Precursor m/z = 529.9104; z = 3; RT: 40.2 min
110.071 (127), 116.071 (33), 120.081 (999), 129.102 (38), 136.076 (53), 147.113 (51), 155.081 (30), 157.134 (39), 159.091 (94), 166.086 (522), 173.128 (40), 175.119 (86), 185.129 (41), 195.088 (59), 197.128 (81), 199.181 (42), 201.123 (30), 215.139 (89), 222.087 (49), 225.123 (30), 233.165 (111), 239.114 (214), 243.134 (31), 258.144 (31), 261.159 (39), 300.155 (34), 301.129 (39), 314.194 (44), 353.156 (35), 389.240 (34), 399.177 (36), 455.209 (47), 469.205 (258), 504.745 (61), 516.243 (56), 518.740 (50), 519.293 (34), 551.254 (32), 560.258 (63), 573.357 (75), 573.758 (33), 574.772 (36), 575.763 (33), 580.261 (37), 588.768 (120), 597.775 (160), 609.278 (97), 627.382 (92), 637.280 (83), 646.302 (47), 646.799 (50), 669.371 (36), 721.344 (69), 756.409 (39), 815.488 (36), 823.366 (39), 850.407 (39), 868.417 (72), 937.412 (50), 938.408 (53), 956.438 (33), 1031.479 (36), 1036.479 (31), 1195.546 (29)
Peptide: THNFHWNVTGPMF
How sure: 99%
PTMs: none
Calculated mass: 1586.7089 Da
Cleavages seen: 9 of 12
Neutral mass: 1586.709 Da
Termini: one end was not made by the enzyme
Assignments:
120.081	immonium F
166.086	y1
469.205	b7^2
239.114	b2
597.775	b10^2
110.071	immonium H
588.768	b10-H2O^2
609.278	y10-H2O^2
159.091	immonium W
637.280	b5
560.258	b9-H2O^2
938.408	b7 M+1
937.412	b7
518.740	b8^2
646.799	b11^2 M+1
646.302	b11^2
173.128	internal-VT-CO
823.366	b6
301.129	internal-WN
399.177	internal-HNF
353.156	b3
1036.479	b8
258.144	internal-VTG
201.123	internal-VT
155.081	internal-GP

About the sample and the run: Digestion of the proteins employed trypsin. Analysis was carried out on Q Exactive.